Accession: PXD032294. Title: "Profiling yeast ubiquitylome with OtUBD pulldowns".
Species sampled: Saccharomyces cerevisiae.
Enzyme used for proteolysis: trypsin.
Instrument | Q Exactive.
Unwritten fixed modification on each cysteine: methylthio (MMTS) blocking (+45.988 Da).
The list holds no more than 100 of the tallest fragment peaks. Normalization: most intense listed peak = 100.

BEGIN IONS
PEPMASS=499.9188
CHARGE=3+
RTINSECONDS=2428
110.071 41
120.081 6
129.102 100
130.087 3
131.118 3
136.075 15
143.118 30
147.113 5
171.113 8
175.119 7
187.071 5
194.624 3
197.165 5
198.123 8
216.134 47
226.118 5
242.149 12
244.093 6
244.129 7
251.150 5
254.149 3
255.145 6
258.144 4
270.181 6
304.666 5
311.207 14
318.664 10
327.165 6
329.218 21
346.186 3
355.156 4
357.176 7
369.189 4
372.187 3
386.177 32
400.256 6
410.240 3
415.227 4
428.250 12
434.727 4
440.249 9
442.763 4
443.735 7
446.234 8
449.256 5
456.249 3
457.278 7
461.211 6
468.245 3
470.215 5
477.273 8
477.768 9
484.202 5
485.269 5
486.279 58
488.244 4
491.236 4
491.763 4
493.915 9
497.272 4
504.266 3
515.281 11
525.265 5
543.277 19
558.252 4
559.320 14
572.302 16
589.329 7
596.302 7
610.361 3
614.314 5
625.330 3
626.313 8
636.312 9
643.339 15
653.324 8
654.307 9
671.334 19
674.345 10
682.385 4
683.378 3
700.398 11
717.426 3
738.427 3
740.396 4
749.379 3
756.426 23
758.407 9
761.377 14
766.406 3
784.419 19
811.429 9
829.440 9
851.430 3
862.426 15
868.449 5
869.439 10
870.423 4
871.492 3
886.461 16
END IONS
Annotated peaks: {"immonium H": 110.07, "y1": 175.12, "y2-NH3": 255.15, "b5²⁺": 318.66, "b6²⁺": 369.19, "y7-H2O²⁺": 372.19, "b3": 386.18, "y4": 446.23, "b8-H2O²⁺": 461.21, "b8²⁺": 470.22, "y9-H2O²⁺": 491.24, "prec-H2O³⁺": 493.92, "y5": 559.32, "y6": 674.35, "y7": 761.38, "y8": 862.43}
Proposed peptide: RNDIHTSDLSSPR, 0.99
Mods: none
Calculated monoisotopic mass: 1496.7332 Da
Precursor mass error: +0.9 ppm
Explained intensity: 19%
Protein match: DNA replication licensing factor MCM4 (MCM4, P30665)
Residues: 135-147
Species: Saccharomyces cerevisiae
Stretches of unproven order: R1-D3, I4-H5, S10-P12